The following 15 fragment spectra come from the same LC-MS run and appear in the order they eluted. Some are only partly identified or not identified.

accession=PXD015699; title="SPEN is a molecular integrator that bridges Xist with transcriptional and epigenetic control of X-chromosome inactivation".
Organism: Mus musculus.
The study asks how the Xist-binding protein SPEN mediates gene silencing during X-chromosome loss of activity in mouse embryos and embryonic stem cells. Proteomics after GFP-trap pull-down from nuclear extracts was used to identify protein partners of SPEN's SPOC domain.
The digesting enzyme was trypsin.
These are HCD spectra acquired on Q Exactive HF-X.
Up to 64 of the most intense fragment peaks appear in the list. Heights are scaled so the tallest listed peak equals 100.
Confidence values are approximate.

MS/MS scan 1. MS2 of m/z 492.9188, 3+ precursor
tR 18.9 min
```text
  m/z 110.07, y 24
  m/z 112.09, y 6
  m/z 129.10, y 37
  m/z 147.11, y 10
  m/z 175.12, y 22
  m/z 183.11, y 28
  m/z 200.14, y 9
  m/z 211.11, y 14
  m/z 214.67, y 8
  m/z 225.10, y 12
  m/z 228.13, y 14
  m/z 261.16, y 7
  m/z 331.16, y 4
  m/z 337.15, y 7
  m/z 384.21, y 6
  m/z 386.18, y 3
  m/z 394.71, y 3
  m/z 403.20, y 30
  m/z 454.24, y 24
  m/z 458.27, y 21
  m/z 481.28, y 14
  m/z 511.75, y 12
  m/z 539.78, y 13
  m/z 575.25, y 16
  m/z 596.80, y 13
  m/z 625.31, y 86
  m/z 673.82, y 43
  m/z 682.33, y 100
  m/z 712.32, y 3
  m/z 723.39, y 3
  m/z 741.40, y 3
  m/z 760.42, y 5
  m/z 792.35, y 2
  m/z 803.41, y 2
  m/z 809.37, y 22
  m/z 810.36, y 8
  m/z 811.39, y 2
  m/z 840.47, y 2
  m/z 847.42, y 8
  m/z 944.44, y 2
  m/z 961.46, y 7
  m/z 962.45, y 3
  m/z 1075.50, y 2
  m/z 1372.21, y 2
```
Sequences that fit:
1) LNGNLRPHGDNNR: 0.99
Chemical formula: C59H97N25O20
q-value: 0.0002
Protein match: Transcriptional repressor p66-beta (Gatad2b, Q8VHR5)
Peak annotations:
175.12: y1
403.20: y3
575.25: y5
712.32: y6
809.37: y7
539.78: y9^2
596.80: y10^2
625.31: y11^2
682.33: y12^2
228.13: b2
386.18: y3-NH3
792.35: y7-NH3
673.82: y12-NH3^2
211.11: b2-NH3
200.14: a2
110.07: immonium H
112.09: immonium R-NH3

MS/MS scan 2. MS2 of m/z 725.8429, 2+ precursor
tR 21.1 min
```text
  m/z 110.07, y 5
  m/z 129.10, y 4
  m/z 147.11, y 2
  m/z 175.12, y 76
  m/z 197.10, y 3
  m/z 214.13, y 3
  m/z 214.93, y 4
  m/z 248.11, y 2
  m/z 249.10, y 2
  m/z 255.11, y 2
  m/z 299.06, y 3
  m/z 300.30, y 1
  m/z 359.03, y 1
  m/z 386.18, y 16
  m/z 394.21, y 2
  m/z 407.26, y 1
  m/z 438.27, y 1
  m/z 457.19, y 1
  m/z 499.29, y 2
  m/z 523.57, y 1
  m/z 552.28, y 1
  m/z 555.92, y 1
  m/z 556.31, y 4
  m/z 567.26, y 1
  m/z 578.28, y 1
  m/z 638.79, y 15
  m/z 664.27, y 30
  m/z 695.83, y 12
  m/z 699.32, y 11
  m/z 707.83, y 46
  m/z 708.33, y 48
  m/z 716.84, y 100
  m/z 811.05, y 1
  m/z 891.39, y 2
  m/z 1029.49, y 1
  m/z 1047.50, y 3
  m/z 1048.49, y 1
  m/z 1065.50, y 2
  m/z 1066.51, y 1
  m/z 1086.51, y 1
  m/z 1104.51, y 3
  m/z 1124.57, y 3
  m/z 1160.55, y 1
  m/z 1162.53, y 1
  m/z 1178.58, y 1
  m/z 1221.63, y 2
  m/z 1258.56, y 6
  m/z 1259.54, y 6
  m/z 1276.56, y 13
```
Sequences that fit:
1) GRGDYDGIGGRGDR: 0.90
Chemical formula: C57H91N23O22
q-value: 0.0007
Protein match: ATP-dependent RNA helicase DDX3X (Ddx3x, Q62167)
Peak annotations:
175.12: y1
394.21: y8^2
1065.50: y10
214.13: b2
386.18: b4
664.27: b6
891.39: b9
1104.51: b11
1276.56: b13
638.79: b13^2
1047.50: y10-H2O
1048.49: y10-NH3
1162.53: y11-H2O
197.10: b2-NH3
1086.51: b11-H2O
1258.56: b13-H2O
1259.54: b13-NH3
716.84: precursor-H2O^2

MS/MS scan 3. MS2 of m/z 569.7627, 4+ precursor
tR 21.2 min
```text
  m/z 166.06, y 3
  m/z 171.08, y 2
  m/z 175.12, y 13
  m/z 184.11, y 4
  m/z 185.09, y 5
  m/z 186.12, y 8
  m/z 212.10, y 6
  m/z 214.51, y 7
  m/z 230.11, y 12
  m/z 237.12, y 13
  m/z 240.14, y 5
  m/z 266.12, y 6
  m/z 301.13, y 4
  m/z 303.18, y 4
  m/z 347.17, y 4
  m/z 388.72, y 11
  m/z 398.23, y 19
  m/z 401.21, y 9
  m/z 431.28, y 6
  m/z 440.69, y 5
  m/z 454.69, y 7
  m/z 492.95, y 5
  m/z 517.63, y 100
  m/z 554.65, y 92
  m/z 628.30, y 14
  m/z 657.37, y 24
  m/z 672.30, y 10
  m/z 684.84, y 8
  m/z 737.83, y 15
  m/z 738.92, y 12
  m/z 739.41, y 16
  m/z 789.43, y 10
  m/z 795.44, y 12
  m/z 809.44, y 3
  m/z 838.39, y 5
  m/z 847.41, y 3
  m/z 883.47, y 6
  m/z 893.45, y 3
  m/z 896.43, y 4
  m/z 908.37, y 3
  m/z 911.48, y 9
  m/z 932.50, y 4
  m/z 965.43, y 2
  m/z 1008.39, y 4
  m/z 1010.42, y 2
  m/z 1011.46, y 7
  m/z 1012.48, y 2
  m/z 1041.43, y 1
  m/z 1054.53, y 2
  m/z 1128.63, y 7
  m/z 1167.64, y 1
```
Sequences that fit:
1) HQEFDNHINSYDHAHKQR: 0.90
Chemical formula: C97H138N34O31
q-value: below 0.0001
Peak annotations:
175.12: y1
303.18: y2
431.28: y3
388.72: y6^2
1054.53: y8
628.30: y10^2
684.84: y11^2
266.12: b2
908.37: b7
454.69: b7^2
Probably mixed in: GATYGKPVHHGVNQLK (3+, m/z 569.31): b3 230.11, b9 911.48, y8 932.50, y10 1128.63

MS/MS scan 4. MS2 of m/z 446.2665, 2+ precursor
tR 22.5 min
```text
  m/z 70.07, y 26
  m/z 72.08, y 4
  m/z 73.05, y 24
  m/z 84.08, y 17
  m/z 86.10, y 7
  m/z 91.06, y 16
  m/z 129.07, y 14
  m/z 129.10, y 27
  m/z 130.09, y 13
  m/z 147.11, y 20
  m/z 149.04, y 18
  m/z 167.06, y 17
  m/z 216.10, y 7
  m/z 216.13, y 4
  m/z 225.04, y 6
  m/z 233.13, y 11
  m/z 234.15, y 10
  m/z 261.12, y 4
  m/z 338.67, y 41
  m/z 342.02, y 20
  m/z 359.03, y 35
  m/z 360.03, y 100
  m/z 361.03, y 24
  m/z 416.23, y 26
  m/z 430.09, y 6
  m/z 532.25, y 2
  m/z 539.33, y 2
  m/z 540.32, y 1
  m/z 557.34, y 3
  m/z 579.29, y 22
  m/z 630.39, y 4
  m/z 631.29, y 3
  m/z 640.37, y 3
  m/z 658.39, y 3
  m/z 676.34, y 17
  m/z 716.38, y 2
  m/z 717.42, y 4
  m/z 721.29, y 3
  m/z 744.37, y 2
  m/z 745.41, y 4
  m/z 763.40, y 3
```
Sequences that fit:
1) KSKTAAASK: 0.65
2) RLSLSTSK: 0.10
3) anything else: 0.25
Another sequence also explains some of the peaks.
Peak annotations for the first candidate:
147.11: y1
234.15: y2
216.13: b2
658.39: b7
745.41: b8
129.10: y1-H2O
130.09: y1-NH3
640.37: b7-H2O
630.39: a7
84.08: immonium K-NH3

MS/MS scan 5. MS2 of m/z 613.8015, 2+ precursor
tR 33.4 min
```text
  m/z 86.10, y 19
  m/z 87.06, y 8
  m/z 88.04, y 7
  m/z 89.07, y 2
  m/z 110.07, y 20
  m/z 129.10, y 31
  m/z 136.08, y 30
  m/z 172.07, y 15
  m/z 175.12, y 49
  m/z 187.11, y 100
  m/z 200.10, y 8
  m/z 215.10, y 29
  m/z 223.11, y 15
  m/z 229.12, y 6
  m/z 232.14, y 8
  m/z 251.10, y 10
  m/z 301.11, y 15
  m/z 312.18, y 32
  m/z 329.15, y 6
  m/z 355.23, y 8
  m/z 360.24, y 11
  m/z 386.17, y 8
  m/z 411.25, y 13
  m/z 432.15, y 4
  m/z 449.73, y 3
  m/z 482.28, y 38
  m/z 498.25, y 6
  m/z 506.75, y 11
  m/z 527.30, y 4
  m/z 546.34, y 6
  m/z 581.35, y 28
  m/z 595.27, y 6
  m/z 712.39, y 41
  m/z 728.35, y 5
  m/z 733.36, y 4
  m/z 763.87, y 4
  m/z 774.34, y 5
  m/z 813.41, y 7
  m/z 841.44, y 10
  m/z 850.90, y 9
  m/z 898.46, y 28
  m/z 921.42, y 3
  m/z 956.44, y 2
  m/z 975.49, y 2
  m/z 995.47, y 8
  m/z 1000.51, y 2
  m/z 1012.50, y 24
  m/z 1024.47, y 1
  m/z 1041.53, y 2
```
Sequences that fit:
1) DVNGEMVAVHR: 0.99
Chemical formula: C50H83N17O17S
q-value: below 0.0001
Protein match: DNA repair protein RAD50 (Rad50, P70388)
Peak annotations:
175.12: y1
312.18: y2
411.25: y3
482.28: y4
581.35: y5
712.39: y6
841.44: y7
898.46: y8
449.73: y8^2
1012.50: y9
506.75: y9^2
215.10: b2
329.15: b3
386.17: b4
995.47: y9-NH3
88.04: a1
187.11: a2
172.07: internal NG
301.11: internal NGE
432.15: internal NGEM
87.06: immonium N
110.07: immonium H

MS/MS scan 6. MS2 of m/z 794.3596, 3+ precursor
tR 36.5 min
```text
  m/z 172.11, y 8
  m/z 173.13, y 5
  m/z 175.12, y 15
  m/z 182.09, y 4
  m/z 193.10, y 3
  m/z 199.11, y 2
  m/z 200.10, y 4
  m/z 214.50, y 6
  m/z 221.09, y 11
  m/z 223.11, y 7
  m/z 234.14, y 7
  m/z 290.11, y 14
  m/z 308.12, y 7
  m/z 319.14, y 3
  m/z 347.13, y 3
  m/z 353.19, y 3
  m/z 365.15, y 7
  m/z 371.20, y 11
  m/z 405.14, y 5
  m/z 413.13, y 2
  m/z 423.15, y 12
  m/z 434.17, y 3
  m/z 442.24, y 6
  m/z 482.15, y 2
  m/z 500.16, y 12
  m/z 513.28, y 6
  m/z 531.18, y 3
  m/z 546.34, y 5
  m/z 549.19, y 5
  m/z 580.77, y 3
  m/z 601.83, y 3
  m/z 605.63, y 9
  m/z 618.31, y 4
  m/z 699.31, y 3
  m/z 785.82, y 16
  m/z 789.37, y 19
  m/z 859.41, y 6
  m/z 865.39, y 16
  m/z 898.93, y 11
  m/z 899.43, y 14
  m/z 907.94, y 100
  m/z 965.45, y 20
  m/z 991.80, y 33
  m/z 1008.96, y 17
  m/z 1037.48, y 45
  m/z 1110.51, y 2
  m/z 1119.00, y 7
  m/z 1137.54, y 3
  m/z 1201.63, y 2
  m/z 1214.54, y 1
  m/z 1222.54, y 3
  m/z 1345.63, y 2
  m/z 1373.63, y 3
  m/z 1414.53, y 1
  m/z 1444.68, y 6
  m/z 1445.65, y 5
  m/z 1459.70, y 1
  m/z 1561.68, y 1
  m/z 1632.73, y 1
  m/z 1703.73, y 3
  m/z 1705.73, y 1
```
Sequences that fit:
1) GSYGSDPEEEEYRQQLAAHSK: 0.99
Chemical formula: C100H149N29O39
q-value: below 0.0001
Protein match: Tight junction protein 2 (Tjp2, Q9Z0U1)
Peak annotations:
234.14: y2
371.20: y3
442.24: y4
513.28: y5
859.41: y14^2
907.94: y15^2
965.45: y16^2
1008.96: y17^2
1037.48: y18^2
1119.00: y19^2
308.12: b3
365.15: b4
353.19: y3-H2O
898.93: y15-H2O^2
290.11: b3-H2O
347.13: b4-H2O
434.17: b5-H2O
193.10: internal YG-CO
221.09: internal YG
423.15: internal YGSD
899.43: y15-H2O^2 iso1

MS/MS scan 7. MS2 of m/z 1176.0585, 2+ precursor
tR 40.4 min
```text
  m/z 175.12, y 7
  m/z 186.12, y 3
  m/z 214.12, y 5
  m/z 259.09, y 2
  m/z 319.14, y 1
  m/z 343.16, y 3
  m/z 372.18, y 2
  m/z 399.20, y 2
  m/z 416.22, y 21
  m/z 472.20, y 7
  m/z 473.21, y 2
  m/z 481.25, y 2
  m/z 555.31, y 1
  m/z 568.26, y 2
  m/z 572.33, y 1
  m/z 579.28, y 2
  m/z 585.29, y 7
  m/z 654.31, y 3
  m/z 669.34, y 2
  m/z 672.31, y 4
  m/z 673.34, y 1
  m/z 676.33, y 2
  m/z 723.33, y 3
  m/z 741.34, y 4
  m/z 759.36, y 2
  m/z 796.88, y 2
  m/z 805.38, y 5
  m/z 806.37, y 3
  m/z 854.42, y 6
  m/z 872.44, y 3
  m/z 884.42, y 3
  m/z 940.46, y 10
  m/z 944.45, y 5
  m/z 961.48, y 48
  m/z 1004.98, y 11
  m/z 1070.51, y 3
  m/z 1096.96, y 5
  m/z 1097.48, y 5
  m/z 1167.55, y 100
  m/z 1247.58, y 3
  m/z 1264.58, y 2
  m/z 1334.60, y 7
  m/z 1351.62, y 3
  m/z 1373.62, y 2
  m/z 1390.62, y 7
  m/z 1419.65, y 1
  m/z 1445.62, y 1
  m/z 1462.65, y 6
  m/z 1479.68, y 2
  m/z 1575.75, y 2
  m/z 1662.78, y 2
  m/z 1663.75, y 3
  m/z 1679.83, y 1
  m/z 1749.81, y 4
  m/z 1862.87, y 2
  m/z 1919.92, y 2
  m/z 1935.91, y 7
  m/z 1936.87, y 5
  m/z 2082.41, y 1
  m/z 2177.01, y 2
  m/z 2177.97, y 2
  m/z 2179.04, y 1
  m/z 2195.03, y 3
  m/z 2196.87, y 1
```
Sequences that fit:
1) NVEELSSLQSSTDTSSNRPGSR: 0.99
Chemical formula: C92H155N31O41
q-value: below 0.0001
Peak annotations:
175.12: y1
416.22: y4
572.33: y5
961.48: y9
1264.58: y12
1351.62: y13
1479.68: y14
796.88: y15^2
940.46: y18^2
1004.98: y19^2
214.12: b2
343.16: b3
472.20: b4
585.29: b5
672.31: b6
759.36: b7
872.44: b8
1390.62: b13
1935.91: b18
2177.01: b21
399.20: y4-NH3
555.31: y5-NH3
669.34: y6-NH3
944.45: y9-NH3
1247.58: y12-NH3
1334.60: y13-NH3
1462.65: y14-NH3
1575.75: y15-NH3
1662.78: y16-NH3
1749.81: y17-NH3
1862.87: y18-NH3
568.26: b5-NH3
654.31: b6-H2O
741.34: b7-H2O
854.42: b8-H2O
1070.51: b10-NH3
1373.62: b13-NH3
186.12: a2
1167.55: precursor-NH3^2
259.09: internal EE
372.18: internal EEL

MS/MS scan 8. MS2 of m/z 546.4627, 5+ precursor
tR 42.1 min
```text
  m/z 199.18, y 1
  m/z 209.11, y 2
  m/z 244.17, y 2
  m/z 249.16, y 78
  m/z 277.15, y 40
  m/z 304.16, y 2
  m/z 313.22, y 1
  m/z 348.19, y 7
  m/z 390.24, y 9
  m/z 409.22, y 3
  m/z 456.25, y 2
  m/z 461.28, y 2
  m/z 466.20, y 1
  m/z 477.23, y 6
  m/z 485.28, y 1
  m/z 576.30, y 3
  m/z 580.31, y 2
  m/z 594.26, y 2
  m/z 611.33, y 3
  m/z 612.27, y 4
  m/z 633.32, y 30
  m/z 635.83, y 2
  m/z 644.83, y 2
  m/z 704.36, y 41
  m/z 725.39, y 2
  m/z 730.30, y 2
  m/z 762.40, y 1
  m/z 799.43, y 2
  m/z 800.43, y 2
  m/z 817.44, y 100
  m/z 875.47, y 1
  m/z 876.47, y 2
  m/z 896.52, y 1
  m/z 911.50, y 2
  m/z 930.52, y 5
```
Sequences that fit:
1) AHSSTQPPEFDSGVETFSVHTDKPK: 0.90
Chemical formula: C119H178N32O42
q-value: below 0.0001
Protein match: Tight junction protein 1 (Tjp1, P39447)
Peak annotations:
244.17: y2
725.39: y6
911.50: y8
456.25: y8^2
580.31: y10^2
644.83: y11^2
209.11: b2
612.27: b6
635.83: y11-H2O^2
466.20: b5-H2O
594.26: b6-H2O

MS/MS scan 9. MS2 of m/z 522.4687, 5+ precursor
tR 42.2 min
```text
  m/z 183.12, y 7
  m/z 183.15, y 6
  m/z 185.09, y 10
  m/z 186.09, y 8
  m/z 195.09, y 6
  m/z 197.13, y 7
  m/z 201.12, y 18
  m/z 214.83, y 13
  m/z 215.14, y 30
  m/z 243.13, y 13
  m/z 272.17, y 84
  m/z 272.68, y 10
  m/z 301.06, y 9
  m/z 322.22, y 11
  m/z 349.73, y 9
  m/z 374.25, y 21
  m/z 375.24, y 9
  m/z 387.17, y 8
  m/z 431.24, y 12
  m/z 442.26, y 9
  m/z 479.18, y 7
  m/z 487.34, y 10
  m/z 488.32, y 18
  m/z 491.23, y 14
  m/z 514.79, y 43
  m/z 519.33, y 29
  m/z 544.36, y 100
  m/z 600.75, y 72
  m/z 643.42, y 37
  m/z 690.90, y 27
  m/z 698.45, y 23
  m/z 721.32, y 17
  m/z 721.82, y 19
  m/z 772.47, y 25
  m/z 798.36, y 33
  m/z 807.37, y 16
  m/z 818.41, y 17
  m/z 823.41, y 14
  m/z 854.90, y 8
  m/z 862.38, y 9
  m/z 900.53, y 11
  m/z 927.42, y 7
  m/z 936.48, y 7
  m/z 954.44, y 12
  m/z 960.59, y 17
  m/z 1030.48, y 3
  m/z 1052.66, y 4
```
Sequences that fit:
1) LEEGHSSAVAAHYNELQEVGLAKR: 0.90
Chemical formula: C112H178N34O38
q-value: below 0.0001
Protein match: mRNA cap guanine-N(7) methyltransferase (Rnmt, Q9D0L8)
Peak annotations:
374.25: y3
487.34: y4
544.36: y5
272.68: y5^2
643.42: y6
322.22: y6^2
772.47: y7
900.53: y8
243.13: b2
491.23: b10^2
798.36: b15^2
854.90: b16^2
442.26: y8-NH3^2
215.14: a2

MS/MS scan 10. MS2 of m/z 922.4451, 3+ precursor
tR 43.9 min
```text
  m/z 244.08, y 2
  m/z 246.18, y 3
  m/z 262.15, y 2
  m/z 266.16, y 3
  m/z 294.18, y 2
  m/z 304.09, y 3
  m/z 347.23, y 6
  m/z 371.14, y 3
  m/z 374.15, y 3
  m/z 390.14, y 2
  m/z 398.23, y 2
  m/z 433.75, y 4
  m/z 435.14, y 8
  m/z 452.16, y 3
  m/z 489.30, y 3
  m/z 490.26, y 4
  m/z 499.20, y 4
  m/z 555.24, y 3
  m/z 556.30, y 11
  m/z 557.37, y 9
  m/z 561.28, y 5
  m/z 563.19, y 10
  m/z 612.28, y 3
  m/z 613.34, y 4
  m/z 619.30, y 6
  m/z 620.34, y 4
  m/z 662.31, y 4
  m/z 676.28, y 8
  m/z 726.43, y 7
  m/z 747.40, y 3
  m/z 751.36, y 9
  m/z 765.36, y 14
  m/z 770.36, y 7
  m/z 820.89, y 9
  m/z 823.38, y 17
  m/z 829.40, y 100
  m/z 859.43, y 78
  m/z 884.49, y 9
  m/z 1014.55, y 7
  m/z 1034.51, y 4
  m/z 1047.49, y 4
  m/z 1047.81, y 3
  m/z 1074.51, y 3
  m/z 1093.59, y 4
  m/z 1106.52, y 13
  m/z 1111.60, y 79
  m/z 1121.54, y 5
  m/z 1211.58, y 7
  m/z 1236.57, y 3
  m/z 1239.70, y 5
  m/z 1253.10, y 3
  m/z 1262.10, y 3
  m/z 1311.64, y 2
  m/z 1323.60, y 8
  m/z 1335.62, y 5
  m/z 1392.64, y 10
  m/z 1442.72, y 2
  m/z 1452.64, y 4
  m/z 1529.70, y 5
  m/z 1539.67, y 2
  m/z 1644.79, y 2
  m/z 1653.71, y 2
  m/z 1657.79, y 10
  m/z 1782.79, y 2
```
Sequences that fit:
1) RASQGLISAVENSESDSSEAKEEVSR: 0.99
Chemical formula: C110H185N35O48
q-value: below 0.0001
Protein match: Telomere-associated protein RIF1 (Rif1, Q6PR54)
Peak annotations:
262.15: y2
490.26: y4
619.30: y5
747.40: y6
1034.51: y9
1121.54: y10
561.28: y10^2
1236.57: y11
1323.60: y12
662.31: y12^2
1452.64: y13
1539.67: y14
1653.71: y15
613.34: b6
726.43: b7
884.49: b9
1442.72: b14
1644.79: b16
398.23: b8-H2O^2
433.75: b9-H2O^2

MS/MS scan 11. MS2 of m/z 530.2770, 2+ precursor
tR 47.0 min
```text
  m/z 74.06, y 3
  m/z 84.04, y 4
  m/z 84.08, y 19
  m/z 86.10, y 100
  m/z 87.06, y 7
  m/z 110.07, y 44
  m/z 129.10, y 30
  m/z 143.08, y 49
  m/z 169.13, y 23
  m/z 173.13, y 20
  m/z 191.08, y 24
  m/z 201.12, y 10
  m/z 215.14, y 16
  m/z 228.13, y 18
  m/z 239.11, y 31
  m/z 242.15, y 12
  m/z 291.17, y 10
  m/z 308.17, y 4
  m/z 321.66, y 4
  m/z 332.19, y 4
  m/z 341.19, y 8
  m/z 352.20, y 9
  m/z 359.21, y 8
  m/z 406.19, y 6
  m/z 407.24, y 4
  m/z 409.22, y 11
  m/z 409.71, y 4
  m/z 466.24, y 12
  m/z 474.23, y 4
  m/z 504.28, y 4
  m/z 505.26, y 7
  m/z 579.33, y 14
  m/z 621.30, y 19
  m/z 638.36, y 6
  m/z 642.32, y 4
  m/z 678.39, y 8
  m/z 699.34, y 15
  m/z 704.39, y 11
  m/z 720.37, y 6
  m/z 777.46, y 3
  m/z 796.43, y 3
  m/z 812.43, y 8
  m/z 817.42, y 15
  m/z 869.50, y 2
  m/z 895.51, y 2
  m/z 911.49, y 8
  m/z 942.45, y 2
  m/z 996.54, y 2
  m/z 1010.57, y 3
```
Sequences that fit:
1) LEPVFDSPR: 0.99
Chemical formula: C48H74N12O15
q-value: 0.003
Protein match: SUN domain-containing protein 1 (Sun1, Q9D666)
Peak annotations:
359.21: y3
474.23: y4
621.30: y5
720.37: y6
817.42: y7
409.22: y7^2
341.19: y3-H2O
215.14: a2
84.04: immonium E-H2O
86.10: immonium L/I

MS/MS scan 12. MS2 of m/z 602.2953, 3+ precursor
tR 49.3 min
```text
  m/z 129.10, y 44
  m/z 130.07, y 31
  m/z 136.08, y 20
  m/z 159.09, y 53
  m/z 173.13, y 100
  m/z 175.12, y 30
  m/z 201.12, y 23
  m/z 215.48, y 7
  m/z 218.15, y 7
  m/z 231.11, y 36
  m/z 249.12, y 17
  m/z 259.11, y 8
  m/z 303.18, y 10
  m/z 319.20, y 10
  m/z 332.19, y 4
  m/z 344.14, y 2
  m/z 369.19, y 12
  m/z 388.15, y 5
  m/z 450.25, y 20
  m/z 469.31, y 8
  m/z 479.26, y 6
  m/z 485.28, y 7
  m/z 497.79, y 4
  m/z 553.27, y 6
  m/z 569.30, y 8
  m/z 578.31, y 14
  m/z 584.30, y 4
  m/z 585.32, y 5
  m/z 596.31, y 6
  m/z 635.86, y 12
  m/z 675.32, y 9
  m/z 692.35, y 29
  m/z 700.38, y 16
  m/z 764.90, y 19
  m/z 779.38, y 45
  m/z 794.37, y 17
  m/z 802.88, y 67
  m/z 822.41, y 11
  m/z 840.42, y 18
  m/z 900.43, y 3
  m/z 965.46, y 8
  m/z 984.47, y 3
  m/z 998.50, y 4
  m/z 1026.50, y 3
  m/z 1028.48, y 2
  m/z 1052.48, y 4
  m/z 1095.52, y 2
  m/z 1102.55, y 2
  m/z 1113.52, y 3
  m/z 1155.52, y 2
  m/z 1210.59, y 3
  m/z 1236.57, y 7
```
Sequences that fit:
1) SLPRDPSSWSNQFQR: 0.99
Chemical formula: C78H117N25O25
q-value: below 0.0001
Protein match: Partitioning defective 3 homolog (Pard3, Q99NH2)
Peak annotations:
175.12: y1
303.18: y2
450.25: y3
578.31: y4
692.35: y5
779.38: y6
965.46: y7
1052.48: y8
1236.57: y10
802.88: y13^2
201.12: b2
569.30: b5
840.42: b8
1026.50: b9
1113.52: b10
675.32: y5-NH3
794.37: y13-NH3^2
822.41: b8-H2O
1095.52: b10-H2O
173.13: a2
998.50: a9
369.19: internal PRD
553.27: internal PRDPS
159.09: immonium W

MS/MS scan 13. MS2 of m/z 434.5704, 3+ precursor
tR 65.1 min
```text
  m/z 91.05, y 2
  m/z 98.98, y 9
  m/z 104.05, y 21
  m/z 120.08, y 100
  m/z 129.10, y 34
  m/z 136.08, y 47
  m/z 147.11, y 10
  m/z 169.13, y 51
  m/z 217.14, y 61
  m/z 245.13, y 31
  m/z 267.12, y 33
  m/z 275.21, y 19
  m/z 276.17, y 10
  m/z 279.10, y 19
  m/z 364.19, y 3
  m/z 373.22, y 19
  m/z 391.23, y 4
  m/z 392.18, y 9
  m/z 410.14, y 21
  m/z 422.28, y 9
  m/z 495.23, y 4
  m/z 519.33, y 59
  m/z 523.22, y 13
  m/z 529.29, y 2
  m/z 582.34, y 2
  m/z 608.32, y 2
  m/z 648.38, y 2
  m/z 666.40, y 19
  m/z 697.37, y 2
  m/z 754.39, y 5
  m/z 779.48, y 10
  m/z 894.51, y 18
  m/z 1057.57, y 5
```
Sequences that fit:
1) IMYDIFPFKK: 0.99
Chemical formula: C65H96N12O14S
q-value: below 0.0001
Protein match: Integrator complex subunit 13 (IntS13, Q8QZV7)
Peak annotations:
147.11: y1
275.21: y2
422.28: y3
519.33: y4
666.40: y5
779.48: y6
894.51: y7
1057.57: y8
529.29: y8^2
245.13: b2
523.22: b4
129.10: y1-H2O
217.14: a2
495.23: a4
276.17: internal FK
279.10: internal YD
373.22: internal PFK
392.18: internal YDI
410.14: internal MYD
104.05: immonium M
120.08: immonium F
136.08: immonium Y

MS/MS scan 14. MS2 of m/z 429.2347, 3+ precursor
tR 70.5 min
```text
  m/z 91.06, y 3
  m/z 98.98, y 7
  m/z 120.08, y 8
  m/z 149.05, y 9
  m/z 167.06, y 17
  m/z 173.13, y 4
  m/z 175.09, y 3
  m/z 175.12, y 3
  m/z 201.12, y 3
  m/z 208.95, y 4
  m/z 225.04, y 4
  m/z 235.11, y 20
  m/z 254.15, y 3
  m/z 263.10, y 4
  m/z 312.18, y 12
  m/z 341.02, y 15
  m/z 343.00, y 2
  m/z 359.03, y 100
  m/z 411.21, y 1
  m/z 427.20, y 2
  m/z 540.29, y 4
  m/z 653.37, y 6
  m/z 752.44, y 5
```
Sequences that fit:
1) DFASIVLLDHR: 0.99
Chemical formula: C58H92N16O17
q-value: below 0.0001
Protein match: ATP-dependent DNA helicase DDX11 (Ddx11, Q6AXC6)
Peak annotations:
175.12: y1
312.18: y2
427.20: y3
540.29: y4
653.37: y5
752.44: y6
263.10: b2
235.11: a2
120.08: immonium F

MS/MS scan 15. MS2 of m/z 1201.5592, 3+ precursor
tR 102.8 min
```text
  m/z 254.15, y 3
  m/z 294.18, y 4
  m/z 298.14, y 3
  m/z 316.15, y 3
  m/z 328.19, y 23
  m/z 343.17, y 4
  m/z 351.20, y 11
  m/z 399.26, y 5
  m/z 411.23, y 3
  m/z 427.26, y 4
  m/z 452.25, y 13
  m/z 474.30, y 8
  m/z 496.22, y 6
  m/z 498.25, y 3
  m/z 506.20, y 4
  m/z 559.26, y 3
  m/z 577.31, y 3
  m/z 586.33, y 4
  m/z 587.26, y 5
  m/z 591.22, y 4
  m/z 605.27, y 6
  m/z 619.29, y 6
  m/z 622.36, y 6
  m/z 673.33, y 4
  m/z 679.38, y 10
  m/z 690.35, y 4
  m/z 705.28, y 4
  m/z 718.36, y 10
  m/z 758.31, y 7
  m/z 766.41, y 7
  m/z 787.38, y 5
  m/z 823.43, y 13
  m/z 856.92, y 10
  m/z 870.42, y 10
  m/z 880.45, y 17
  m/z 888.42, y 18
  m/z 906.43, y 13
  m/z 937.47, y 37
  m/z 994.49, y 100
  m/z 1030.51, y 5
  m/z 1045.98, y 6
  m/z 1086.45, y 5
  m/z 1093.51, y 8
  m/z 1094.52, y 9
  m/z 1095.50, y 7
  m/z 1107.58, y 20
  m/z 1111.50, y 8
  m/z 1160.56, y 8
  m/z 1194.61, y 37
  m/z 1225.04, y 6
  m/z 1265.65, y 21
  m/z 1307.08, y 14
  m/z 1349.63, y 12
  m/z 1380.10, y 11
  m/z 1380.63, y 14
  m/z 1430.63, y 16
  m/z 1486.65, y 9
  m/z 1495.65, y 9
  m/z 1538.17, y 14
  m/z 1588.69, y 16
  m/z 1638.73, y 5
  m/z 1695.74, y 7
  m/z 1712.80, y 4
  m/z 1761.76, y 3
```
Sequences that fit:
1) VIDVTSQTFYEVMFDDGSFSRDTFPEDIVSR: 0.90
Chemical formula: C160H236N38O55S
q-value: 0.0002
Protein match: Lysine-specific demethylase 4C (Kdm4c, Q8VCD7)
Peak annotations:
474.30: y4
718.36: y6
1712.80: y15
856.92: y15^2
1225.04: y21^2
1380.10: y23^2
1430.63: y24^2
1538.17: y26^2
1588.69: y27^2
1695.74: y29^2
328.19: b3
427.26: b4
1160.56: y10-H2O
1638.73: y14-NH3
399.26: a4